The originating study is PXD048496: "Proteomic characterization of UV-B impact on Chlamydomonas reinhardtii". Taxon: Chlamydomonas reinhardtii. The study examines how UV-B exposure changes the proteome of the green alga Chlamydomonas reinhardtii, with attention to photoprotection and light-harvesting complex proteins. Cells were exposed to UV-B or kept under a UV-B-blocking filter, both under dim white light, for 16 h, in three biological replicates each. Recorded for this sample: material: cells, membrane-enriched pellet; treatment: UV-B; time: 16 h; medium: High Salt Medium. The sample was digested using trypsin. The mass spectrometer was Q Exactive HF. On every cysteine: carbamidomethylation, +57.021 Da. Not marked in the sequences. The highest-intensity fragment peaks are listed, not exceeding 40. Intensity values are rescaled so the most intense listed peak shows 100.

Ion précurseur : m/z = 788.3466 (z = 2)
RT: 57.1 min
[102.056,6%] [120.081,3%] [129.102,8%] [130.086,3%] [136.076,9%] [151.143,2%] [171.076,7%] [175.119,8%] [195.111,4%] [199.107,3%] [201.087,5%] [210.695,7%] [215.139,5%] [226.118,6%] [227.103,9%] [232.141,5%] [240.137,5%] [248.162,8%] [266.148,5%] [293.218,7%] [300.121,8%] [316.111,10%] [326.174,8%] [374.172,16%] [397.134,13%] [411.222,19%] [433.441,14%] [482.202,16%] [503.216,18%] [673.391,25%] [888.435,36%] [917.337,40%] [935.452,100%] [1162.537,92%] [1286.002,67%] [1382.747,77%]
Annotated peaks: y(2) at 248.162 | y(3) at 411.222 | y(7) at 935.452 | b(2) at 171.076 | b(3) at 300.121 | b(8) at 917.337 | y(1)-H2O at 129.102 | y(1)-NH3 at 130.086 | b(4)-H2O at 397.134 | int(AED) at 316.111 | int(PEF) at 374.172 | int(PEFE) at 503.216 | E immonium at 102.056 | F immonium at 120.081 | Y immonium at 136.076
Candidate sequences:
#1 [Formyl]-AAEDPEFETFYTK 70%
Observed mass: 1574.679 Da